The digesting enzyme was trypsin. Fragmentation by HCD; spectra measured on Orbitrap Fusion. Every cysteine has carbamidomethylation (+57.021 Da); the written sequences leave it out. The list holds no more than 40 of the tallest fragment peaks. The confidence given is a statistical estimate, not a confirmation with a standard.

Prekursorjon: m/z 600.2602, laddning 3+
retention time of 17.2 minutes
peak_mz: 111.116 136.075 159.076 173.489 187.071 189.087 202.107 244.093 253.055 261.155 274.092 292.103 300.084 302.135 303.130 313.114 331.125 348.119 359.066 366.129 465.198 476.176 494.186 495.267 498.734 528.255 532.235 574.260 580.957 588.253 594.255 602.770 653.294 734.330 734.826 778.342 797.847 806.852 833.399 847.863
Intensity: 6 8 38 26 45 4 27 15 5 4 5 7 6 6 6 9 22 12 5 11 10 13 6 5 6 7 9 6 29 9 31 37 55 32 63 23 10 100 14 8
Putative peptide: DAGSYTGSSGGYNSPHNK (high)
Formula: C74H107N23O30
Theoretical neutral mass: 1797.7554 Da
Precursor mass error: +1.9 ppm
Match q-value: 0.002
Termini: one end was not made by the enzyme
Stretches of unproven order: D1-A2, S8-S14, P15-H16, N17-K18
Fragment matches: [(806.852, "y16++"), (734.826, "y14++"), (653.294, "y13++"), (187.071, "b2"), (159.076, "a2"), (602.770, "y12++"), (594.255, "prec-H2O+++"), (778.342, "y15++"), (331.125, "b4"), (244.093, "b3"), (476.176, "b5-H2O"), (797.847, "y16-H2O++"), (313.114, "b4-H2O"), (136.075, "immonium Y"), (303.130, "a4"), (574.260, "y11++"), (494.186, "b5"), (495.267, "y4"), (261.155, "y2")]